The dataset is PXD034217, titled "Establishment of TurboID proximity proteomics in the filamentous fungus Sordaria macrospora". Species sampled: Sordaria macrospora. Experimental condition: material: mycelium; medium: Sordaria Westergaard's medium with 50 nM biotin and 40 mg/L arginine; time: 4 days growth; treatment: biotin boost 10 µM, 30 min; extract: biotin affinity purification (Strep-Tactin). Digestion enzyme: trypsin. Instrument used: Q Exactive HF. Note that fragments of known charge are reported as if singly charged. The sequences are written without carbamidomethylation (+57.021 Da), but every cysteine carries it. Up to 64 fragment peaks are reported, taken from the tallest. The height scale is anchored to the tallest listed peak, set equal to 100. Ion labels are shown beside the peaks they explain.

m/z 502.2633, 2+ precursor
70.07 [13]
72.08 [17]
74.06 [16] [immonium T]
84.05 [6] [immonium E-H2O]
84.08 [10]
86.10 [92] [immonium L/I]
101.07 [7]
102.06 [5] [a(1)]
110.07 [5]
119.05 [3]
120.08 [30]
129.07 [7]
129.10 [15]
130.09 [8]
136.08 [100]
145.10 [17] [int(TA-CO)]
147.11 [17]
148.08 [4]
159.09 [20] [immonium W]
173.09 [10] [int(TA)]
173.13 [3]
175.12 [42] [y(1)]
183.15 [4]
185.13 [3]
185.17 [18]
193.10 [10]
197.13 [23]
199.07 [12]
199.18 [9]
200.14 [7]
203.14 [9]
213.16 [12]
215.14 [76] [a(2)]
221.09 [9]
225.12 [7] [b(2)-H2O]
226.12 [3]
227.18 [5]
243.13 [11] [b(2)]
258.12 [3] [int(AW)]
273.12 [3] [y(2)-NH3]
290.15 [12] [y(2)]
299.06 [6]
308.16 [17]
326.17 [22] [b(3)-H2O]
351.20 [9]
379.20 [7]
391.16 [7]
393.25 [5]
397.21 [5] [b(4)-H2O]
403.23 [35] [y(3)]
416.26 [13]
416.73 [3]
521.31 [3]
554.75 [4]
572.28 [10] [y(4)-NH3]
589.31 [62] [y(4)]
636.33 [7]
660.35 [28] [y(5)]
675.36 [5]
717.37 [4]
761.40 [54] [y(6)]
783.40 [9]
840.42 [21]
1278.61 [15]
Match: EITAWLDR 99%
Mods: none; Monoisotopic mass: 1002.5134 Da; Mass error: -1.4 ppm; Bonds covered: 6 of 7; Protein match: methionine--tRNA ligase (SMACR_05195, A0A8S8ZUZ7); Protein positions: 229-236; Neutral mass: 1002.512 Da